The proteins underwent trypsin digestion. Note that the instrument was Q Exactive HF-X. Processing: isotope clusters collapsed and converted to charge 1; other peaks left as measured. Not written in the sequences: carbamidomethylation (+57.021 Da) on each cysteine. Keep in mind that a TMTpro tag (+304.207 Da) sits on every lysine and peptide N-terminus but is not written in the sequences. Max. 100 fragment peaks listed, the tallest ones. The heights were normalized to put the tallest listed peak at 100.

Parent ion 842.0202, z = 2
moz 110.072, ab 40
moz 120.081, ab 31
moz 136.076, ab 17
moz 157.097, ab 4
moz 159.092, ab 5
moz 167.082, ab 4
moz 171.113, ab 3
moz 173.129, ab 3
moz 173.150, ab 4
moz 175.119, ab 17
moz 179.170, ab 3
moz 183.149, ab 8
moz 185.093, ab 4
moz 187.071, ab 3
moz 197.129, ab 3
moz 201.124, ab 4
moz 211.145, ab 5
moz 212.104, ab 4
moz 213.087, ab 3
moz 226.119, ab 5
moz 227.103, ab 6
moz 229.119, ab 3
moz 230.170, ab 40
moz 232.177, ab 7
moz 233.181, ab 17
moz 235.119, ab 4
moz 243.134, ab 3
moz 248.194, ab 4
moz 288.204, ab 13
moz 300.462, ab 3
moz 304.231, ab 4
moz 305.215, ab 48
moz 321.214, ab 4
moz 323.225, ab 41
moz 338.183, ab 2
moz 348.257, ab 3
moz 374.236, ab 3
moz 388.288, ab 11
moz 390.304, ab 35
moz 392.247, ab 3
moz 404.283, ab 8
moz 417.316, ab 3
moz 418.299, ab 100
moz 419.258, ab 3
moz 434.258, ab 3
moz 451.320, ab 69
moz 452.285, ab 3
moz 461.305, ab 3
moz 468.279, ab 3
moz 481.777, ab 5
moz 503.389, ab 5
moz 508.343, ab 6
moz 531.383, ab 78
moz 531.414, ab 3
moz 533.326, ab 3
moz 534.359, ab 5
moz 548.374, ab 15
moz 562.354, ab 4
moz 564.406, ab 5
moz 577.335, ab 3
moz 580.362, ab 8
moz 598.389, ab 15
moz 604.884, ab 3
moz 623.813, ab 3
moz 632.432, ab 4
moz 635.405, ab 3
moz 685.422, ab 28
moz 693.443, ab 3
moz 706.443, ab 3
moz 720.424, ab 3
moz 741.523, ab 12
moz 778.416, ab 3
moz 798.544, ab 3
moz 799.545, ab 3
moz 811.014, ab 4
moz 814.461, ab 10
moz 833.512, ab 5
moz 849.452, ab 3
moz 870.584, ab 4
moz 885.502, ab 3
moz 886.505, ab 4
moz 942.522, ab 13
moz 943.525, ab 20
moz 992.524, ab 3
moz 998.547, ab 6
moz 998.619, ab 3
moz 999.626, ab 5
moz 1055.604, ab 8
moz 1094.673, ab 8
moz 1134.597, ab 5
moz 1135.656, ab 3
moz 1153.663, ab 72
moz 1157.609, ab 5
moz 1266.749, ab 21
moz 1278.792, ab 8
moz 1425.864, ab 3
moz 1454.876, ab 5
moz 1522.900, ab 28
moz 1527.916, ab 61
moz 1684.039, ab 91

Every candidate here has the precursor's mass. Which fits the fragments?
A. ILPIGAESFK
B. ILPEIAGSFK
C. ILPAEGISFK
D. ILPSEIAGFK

Best fit: A

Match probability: 99%
Fragment assignments: 120.08 imm F, 305.22 intact tag, 390.30 a1, 418.30 b1, 451.32 y1, 503.39 a2, 531.38 b2, 598.39 y2, 685.42 y3, 741.52 b4, 798.54 b5, 814.46 y4, 833.51 parent-NH3++, 885.50 y5, 886.51 y5 isotope, 942.52 y6, 998.62 b7, 1055.60 y7